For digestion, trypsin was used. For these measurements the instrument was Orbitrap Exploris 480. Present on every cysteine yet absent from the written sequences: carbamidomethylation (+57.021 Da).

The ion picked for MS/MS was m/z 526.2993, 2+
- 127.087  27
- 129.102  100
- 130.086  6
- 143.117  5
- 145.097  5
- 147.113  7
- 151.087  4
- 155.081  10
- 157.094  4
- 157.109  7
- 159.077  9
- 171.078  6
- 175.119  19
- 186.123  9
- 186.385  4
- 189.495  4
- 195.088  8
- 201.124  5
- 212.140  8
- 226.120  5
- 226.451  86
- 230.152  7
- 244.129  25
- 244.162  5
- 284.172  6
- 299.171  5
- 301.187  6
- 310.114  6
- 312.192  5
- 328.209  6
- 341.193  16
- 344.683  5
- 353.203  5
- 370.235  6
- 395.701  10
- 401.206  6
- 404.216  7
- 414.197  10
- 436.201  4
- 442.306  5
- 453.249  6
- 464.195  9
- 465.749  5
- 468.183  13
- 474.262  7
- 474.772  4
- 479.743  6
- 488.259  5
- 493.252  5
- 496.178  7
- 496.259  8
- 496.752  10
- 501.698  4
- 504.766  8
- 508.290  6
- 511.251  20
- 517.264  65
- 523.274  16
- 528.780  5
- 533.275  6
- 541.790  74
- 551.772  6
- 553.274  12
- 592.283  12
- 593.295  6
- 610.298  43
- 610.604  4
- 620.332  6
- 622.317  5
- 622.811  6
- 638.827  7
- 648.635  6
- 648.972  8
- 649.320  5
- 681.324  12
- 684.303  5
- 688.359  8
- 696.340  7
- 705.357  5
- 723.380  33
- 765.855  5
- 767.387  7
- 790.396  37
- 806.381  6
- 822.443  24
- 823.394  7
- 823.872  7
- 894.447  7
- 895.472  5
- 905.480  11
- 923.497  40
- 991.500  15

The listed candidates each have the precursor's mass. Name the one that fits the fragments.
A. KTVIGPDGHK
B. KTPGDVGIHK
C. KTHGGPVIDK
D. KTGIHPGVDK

KTVIGPDGHK, listed as A. Ion types: b and y; matched: 12 for A, 7 for B, 6 for C and 6 for D.

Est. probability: 0.99
Labelled peaks:
mz,ion
129.102,y1-H2O
130.086,y1-NH3
147.113,y1
212.140,b2-H2O
230.152,b2
284.172,y2
310.114,DGH internal
312.192,b3-NH3
341.193,y3
442.306,b4
453.249,b9²⁺
553.274,y5
592.283,y6-H2O
610.298,y6
705.357,y7-H2O
723.380,y7
822.443,y8
905.480,b9
923.497,y9